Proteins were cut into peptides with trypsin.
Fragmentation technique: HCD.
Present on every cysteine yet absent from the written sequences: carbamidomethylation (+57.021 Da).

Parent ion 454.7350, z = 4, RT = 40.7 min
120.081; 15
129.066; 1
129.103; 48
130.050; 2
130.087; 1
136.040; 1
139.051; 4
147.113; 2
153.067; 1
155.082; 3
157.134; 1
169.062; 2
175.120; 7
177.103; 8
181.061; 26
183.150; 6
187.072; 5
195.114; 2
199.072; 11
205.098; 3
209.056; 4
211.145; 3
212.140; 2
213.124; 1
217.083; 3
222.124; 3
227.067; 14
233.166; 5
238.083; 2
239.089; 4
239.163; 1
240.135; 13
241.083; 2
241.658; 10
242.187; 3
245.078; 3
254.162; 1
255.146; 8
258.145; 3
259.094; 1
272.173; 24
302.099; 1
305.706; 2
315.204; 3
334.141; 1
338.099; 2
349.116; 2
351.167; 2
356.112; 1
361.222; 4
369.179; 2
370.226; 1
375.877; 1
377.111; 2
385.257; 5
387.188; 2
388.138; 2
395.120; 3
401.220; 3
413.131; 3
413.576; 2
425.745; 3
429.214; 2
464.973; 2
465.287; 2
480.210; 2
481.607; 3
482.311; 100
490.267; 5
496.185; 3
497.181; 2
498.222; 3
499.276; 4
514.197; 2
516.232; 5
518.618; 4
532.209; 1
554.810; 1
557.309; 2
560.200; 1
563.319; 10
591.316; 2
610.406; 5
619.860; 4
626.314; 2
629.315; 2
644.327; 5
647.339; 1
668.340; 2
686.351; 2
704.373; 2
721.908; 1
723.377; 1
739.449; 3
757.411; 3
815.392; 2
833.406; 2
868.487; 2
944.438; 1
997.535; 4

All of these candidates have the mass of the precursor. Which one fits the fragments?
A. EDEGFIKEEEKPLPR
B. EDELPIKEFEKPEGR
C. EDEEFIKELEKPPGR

EDEGFIKEEEKPLPR, listed as A. The b and y ion matches total 19 for A, 4 for B and 4 for C.

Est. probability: 0.99
Fragment annotation: 120.081 = imm(F); 169.062 = int. EG-H2O; 175.120 = y1; 177.103 = int. GF-CO; 183.150 = int. PL-CO; 187.072 = int. EG; 205.098 = int. GF; 211.145 = int. PL; 217.083 = a2; 227.067 = b2-H2O; 240.135 = int. KE-H2O; 241.083 = int. EE-H2O; 241.658 = y4(2+); 242.187 = int. IK; 245.078 = b2; 254.162 = y2-H2O; 255.146 = y2-NH3; 258.145 = int. KE; 259.094 = int. EE; 272.173 = y2; 302.099 = int. DEG; 305.706 = y5(2+); 334.141 = int. EGF; 356.112 = b3-H2O; 361.222 = y6-H2O(2+); 369.179 = int. KEE-H2O; 370.226 = y6(2+); 375.877 = y9(3+); 385.257 = y3; 387.188 = int. KEE; 388.138 = int. EEE; 413.131 = b4-H2O; 413.576 = y10(3+); 425.745 = y7-H2O(2+); 465.287 = y4-NH3; 481.607 = y12(3+); 482.311 = y4; 490.267 = y8-H2O(2+); 499.276 = y8(2+); 516.232 = int. KEEE; 554.810 = y9-NH3(2+); 560.200 = b5-H2O; 563.319 = y9(2+); 610.406 = y5; 619.860 = y10(2+); 721.908 = y12(2+); 739.449 = y6; 868.487 = y7; 997.535 = y8